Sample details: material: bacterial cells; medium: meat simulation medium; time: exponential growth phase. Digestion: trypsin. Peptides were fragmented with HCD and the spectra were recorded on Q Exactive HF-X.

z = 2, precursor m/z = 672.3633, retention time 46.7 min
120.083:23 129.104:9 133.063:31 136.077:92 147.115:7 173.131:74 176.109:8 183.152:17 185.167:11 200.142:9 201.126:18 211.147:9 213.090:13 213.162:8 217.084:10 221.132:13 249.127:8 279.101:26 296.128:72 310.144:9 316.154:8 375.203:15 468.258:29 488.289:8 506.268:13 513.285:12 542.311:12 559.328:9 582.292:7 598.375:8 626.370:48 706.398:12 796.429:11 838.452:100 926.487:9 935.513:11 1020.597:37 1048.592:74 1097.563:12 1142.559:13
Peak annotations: 133.063: y1 +N, 296.128: y2 +Y, 506.268: y4 +PI, 513.285: b4, 626.370: b5 +L, 838.452: b7 +PD, 935.513: b8 +P, 468.258: b8^2+, 1048.592: b9 +I, 279.101: y2-NH3, 706.398: b6-NH3, 598.375: a5, 1020.597: a9, 183.152: int. LP-CO, 185.167: int. VL-CO, 211.147: int. LP, 213.090: int. PD, 213.162: int. VL, 310.144: int. PDP, 136.077: imm Y
Possible identities:
1. RQEVLPDPIYN: 99%
Modified residues: none; Chemical formula: C60H94N16O19; Calculated mass: 1342.6881 Da; Intensity explained: 69%; Bond coverage: 6 of 10; Observed mass: 1342.712 Da; Termini: one end was not made by the enzyme